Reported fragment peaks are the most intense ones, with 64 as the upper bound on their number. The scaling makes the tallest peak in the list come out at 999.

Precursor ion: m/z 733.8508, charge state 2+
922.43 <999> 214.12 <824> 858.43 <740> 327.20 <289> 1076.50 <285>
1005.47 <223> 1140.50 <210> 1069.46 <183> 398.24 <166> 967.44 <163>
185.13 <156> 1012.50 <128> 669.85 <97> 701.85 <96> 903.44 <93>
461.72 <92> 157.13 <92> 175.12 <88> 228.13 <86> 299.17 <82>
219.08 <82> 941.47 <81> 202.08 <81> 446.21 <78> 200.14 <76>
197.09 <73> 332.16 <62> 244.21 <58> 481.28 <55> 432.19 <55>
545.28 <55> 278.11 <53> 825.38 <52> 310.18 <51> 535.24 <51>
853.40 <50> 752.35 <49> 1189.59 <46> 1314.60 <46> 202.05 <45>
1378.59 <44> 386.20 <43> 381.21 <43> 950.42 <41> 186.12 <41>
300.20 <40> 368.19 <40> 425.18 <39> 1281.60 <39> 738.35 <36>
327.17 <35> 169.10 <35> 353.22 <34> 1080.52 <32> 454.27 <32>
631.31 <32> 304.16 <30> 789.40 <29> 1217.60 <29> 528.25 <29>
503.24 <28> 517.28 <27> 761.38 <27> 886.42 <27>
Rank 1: VNIAM[Oxidation]PSTM[Oxidation]SVER
Confidence: 99%
Alternatives: none found
Modified residues: oxidation on M5 and oxidation on M9
Formula: C59H103N17O22S2
Precursor error: -2.4 ppm
Explained intensity: 79%
Bond coverage: 8 of 12
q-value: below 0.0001
Measured neutral mass: 1465.687 Da
Residues whose order the peaks leave open: V1-N2, T8-V11
Assigned peaks:
922.43 <999>(y8) 214.12 <824>(b2) 858.43 <740>(y8-CH4SO) 327.20 <289>(b3) 1076.50 <285>(y10-CH4SO)
1005.47 <223>(y9-CH4SO) 1140.50 <210>(y10) 1069.46 <183>(y9) 398.24 <166>(b4) 967.44 <163>(n/a)
185.13 <156>(IA internal) 1012.50 <128>(n/a) 669.85 <97>(n/a) 701.85 <96>(precursor-CH4SO++) 903.44 <93>(n/a)
461.72 <92>(y8++) 157.13 <92>(IA-CO internal) 175.12 <88>(y1) 228.13 <86>(NI internal) 299.17 <82>(NIA internal)
219.08 <82>(AM[Oxidation] internal) 941.47 <81>(n/a) 202.08 <81>(n/a) 446.21 <78>(NIAM[Oxidation] internal) 200.14 <76>(NI-CO internal)
197.09 <73>(b2-NH3) 332.16 <62>(IAM[Oxidation] internal) 244.21 <58>(n/a) 481.28 <55>(b5-CH4SO) 432.19 <55>(n/a)
545.28 <55>(b5) 278.11 <53>(n/a) 825.38 <52>(y7) 310.18 <51>(b3-NH3) 535.24 <51>(y9++)
853.40 <50>(n/a) 752.35 <49>(n/a) 1189.59 <46>(y11-CH4SO) 1314.60 <46>(n/a) 202.05 <45>(n/a)
1378.59 <44>(n/a) 386.20 <43>(y3-NH3) 381.21 <43>(b4-NH3) 950.42 <41>(n/a) 186.12 <41>(a2)
300.20 <40>(n/a) 368.19 <40>(n/a) 425.18 <39>(n/a) 1281.60 <39>(n/a) 738.35 <36>(y6)
327.17 <35>(n/a) 169.10 <35>(n/a) 353.22 <34>(n/a) 1080.52 <32>(n/a) 454.27 <32>(n/a)
631.31 <32>(n/a) 304.16 <30>(y2) 789.40 <29>(n/a) 1217.60 <29>(n/a) 528.25 <29>(b5-NH3)
503.24 <28>(y9-CH4SO++) 517.28 <27>(a5) 761.38 <27>(y7-CH4SO) 886.42 <27>(n/a)

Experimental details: The sample under study is from Entamoeba histolytica HM-1:IMSS. Experimental condition: strain: HM-1:IMSS; material: trophozoites; genotype: HA-EhRacM overexpression; treatment: DSP crosslinking; medium: BIS medium; extract: anti-HA co-immunoprecipitation eluate. Proteins were cut into peptides with trypsin. Spectrometer: Orbitrap Fusion Lumos.